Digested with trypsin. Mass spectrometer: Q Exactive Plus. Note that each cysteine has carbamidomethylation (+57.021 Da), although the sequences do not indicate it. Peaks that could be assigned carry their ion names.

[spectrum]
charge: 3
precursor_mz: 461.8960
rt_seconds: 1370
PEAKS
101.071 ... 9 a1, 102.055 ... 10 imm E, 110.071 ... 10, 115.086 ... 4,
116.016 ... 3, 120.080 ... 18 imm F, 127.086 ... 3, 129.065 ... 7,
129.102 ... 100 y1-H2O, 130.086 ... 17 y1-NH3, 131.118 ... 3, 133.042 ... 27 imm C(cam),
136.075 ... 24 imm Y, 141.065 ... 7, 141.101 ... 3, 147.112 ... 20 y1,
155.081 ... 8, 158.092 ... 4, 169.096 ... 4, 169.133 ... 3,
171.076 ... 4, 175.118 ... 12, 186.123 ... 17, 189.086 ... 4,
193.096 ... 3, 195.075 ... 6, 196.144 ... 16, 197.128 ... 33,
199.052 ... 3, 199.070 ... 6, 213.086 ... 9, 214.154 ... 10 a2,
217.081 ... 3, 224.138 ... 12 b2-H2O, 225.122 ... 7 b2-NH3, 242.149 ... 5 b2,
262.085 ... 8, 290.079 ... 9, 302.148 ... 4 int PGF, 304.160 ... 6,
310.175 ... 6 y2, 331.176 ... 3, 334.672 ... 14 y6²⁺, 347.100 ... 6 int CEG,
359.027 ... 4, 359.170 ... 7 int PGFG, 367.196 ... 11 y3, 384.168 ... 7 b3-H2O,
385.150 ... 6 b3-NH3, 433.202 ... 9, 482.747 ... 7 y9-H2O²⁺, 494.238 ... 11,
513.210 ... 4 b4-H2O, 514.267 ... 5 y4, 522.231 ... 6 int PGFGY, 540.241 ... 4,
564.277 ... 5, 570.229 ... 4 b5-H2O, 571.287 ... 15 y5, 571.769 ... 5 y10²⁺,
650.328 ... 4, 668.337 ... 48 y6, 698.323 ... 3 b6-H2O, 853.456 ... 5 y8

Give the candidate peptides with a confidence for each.
QLCEGKPGFGYK 99%

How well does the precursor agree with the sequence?
Calc. m/z 461.8957, error +0.6 ppm.

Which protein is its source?
Peptidyl-prolyl cis-trans isomerase (PHATRDRAFT_44585, B7FUK7), residues 38 to 49.